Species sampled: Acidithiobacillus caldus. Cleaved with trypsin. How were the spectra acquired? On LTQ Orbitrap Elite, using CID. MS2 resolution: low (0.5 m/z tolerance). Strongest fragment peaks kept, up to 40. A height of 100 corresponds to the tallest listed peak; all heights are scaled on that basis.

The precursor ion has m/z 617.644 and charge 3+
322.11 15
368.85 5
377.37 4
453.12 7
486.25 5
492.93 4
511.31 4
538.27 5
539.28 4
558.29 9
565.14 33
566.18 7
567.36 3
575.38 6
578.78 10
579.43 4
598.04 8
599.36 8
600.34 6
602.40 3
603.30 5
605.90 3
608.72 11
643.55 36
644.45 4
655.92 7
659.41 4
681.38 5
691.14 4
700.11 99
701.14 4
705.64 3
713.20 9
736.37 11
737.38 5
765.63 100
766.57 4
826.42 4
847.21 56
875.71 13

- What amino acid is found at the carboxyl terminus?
  Lysine (K).

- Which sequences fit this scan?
  TGYMIESMVSAAVHNIK, firm, 99%

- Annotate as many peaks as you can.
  [(322.11, "b3"), (453.12, "b4"), (511.31, "y4"), (565.14, "y15³⁺"), (578.78, "y11²⁺"), (643.55, "y12²⁺"), (681.38, "y6"), (700.11, "y13²⁺"), (765.63, "y14²⁺"), (847.21, "y15²⁺"), (875.71, "y16²⁺")]

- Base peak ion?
  mz=765.63; ion=y14²⁺; description=the last 14 residues (MIESMVSAAVHNIK), charge 2+

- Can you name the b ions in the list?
  b3 and b4.